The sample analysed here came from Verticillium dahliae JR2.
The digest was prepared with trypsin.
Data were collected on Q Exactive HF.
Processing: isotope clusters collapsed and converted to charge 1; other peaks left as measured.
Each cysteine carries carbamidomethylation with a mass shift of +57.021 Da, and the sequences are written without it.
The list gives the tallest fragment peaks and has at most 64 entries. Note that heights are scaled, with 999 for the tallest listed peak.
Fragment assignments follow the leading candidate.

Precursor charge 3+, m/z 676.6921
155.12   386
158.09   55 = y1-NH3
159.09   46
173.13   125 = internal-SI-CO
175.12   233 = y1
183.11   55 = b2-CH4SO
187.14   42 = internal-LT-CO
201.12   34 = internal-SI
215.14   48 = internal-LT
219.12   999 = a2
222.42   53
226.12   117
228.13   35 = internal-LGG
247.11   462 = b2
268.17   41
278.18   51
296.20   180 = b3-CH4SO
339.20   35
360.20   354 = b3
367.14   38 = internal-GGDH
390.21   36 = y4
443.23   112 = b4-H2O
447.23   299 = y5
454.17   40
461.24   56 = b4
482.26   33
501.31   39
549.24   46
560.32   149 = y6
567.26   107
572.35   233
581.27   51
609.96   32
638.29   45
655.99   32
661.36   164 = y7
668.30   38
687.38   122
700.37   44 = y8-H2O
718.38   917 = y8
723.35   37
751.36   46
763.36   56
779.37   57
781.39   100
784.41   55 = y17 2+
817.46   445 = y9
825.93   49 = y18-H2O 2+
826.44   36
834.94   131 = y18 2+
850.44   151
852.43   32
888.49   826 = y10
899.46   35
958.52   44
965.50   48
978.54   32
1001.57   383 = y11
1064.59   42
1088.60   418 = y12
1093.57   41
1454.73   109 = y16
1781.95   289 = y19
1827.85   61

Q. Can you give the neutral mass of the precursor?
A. 2027.054 Da, where the mass equals 3 times (m/z − 1.00728).

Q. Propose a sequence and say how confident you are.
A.
1. M(ox)VLTLGGDHSIAVGTIGGSAR - almost certain, 99%

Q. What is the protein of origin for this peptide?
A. Arginase (BJF96_g5754, A0AA44WH81), residues 108 to 128 (not unique: other genes encoding it, 1).

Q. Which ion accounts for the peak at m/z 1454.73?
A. m/z 1454.73 is labelled y16, which refers to the last 16 residues (GGDHSIAVGTIGGSAR), charge 1+.

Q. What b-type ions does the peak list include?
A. b2, b3 and b4.

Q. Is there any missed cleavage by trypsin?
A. No missed sites.